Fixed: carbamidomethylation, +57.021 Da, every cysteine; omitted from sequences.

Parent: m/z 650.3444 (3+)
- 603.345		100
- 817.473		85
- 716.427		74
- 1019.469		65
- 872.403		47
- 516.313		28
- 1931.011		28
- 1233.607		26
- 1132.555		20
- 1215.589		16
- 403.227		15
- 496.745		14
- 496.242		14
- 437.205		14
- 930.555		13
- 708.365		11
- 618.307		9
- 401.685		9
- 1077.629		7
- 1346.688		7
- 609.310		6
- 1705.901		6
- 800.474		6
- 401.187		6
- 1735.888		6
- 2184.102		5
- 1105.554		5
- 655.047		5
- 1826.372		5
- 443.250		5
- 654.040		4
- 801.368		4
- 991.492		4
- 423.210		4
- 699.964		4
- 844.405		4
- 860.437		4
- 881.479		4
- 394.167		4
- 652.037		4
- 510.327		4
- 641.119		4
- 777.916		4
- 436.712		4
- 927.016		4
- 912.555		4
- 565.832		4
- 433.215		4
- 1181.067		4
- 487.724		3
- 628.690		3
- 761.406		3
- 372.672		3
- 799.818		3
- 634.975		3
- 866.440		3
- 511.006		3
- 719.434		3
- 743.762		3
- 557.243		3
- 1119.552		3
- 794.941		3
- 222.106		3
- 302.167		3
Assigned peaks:
372.672 → b7(2+)
401.187 → b8(2+)
403.227 → y3
516.313 → y4
565.832 → y10-18(2+)
603.345 → y5
708.365 → b14-18(2+)
716.427 → y6
801.368 → b8
817.473 → y7
844.405 → a9
872.403 → b9
912.555 → y8-18
930.555 → y8
1019.469 → b10
1077.629 → y9
1132.555 → b11
1215.589 → b12-18
1233.607 → b12
1346.688 → b13
Shortlist:
* PFAAHGYGAFLTLSILDR (prob. 99%)
Molecular formula: C92H137N23O24
Calculated mass: 1948.0207 Da
Precursor error: -4.8 ppm
Share of listed intensity explained: 69%
Source protein: Proteasome subunit beta type-2 (Psmb2, Q9R1P3)
Cleavage: one end was not made by the enzyme
Stretches of unproven order: P1-Y7, L16-R18

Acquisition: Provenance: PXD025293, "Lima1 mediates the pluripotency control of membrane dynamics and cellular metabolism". The biological source of the sample is Mus musculus. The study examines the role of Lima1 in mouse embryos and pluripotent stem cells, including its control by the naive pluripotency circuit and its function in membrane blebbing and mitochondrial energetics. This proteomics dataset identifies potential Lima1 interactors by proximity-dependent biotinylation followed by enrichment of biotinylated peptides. Conditions of this sample: treatment: proximity-dependent biotinylation of Lima1 interactors; extract: anti-biotin antibody enrichment of biotinylated peptides. The peptides come from proteins digested with trypsin. The instrument in this experiment was timsTOF Pro. These are deconvoluted peaks, so an ion of higher charge, the precursor included, can appear at its 1+ m/z.